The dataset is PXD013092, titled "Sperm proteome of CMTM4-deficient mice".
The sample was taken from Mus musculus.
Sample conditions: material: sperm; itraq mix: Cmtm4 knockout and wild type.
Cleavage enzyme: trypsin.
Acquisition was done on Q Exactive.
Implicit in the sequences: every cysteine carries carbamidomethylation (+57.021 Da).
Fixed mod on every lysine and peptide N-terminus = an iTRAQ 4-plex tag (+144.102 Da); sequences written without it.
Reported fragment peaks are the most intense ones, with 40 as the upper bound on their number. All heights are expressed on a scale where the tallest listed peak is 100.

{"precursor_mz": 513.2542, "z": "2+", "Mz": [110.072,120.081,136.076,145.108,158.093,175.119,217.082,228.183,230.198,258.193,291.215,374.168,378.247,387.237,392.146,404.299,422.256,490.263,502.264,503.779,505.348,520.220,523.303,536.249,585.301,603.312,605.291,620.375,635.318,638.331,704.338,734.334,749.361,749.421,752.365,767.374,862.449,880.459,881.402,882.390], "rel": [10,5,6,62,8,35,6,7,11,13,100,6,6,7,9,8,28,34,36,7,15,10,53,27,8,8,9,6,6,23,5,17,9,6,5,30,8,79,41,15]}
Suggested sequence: FEDVSER
Confidence: 0.99
Alternative assignments: none
Calculated mass: 1024.4947 Da
Mass error: -0.9 ppm
Explained intensity: 27%
Bonds covered: 5 of 6
Stretches of unproven order: S5-E6
Explained peaks:
120.081: F immonium
145.108: cleaved tag
158.093: y1-NH3
175.119: y1
374.168: y3-NH3
490.263: y4
536.249: b3
605.291: y5
635.318: b4
704.338: b5-H2O
734.334: y6